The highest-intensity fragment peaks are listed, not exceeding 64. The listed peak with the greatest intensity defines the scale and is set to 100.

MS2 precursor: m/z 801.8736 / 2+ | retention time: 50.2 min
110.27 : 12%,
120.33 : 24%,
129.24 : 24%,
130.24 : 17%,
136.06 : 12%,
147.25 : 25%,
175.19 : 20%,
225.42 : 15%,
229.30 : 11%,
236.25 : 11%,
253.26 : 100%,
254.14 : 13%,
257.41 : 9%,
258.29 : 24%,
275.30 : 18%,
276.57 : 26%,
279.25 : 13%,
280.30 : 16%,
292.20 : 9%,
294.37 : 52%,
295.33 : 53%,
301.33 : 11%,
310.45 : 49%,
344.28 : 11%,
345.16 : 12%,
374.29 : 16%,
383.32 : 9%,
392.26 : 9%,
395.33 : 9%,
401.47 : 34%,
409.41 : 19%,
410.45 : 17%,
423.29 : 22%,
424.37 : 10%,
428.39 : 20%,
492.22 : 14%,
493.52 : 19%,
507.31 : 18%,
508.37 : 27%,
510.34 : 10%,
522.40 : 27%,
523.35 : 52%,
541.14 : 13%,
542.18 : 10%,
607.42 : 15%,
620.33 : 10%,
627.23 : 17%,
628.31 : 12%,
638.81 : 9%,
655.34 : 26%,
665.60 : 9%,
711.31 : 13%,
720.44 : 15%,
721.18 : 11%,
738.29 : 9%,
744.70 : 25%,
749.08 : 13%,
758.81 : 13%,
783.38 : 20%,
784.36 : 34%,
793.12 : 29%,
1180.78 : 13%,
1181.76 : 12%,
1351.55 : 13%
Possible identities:
  DHGLSDEELNAFQK 0.99
Molecular formula: C68H103N19O26
Calculated monoisotopic mass: 1601.7322 Da
Bonds covered: 8 of 13
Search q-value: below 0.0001
Fragment matches:
110.27 : 12% "imm(H)",
120.33 : 24% "imm(F)",
129.24 : 24% "y1-H2O",
130.24 : 17% "unassigned",
136.06 : 12% "unassigned",
147.25 : 25% "y1",
175.19 : 20% "unassigned",
225.42 : 15% "unassigned",
229.30 : 11% "unassigned",
236.25 : 11% "unassigned",
253.26 : 100% "b2",
254.14 : 13% "unassigned",
257.41 : 9% "unassigned",
258.29 : 24% "y2-NH3",
275.30 : 18% "y2",
276.57 : 26% "unassigned",
279.25 : 13% "unassigned",
280.30 : 16% "unassigned",
292.20 : 9% "b3-H2O",
294.37 : 52% "unassigned",
295.33 : 53% "unassigned",
301.33 : 11% "unassigned",
310.45 : 49% "unassigned",
344.28 : 11% "unassigned",
345.16 : 12% "unassigned",
374.29 : 16% "unassigned",
383.32 : 9% "unassigned",
392.26 : 9% "unassigned",
395.33 : 9% "a4",
401.47 : 34% "unassigned",
409.41 : 19% "unassigned",
410.45 : 17% "unassigned",
423.29 : 22% "b4",
424.37 : 10% "unassigned",
428.39 : 20% "unassigned",
492.22 : 14% "unassigned",
493.52 : 19% "y4",
507.31 : 18% "unassigned",
508.37 : 27% "unassigned",
510.34 : 10% "b5",
522.40 : 27% "unassigned",
523.35 : 52% "unassigned",
541.14 : 13% "unassigned",
542.18 : 10% "unassigned",
607.42 : 15% "y5 or b6-H2O",
620.33 : 10% "unassigned",
627.23 : 17% "unassigned",
628.31 : 12% "unassigned",
638.81 : 9% "unassigned",
655.34 : 26% "unassigned",
665.60 : 9% "unassigned",
711.31 : 13% "unassigned",
720.44 : 15% "y6",
721.18 : 11% "unassigned",
738.29 : 9% "unassigned",
744.70 : 25% "y13++",
749.08 : 13% "unassigned",
758.81 : 13% "unassigned",
783.38 : 20% "unassigned",
784.36 : 34% "unassigned",
793.12 : 29% "prec-H2O++",
1180.78 : 13% "y10",
1181.76 : 12% "y10 isotope",
1351.55 : 13% "unassigned"

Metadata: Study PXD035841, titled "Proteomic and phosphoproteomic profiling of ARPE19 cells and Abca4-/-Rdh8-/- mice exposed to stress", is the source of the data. Organisms in this study: Homo sapiens and Mus musculus. Recorded for this sample: genotype: Abca4-/-Rdh8-/- double knockout; material: retina. For digestion, trypsin was used. How were the spectra acquired? On Orbitrap Fusion Lumos, using HCD. Fragment m/z values are accurate only to about 0.5.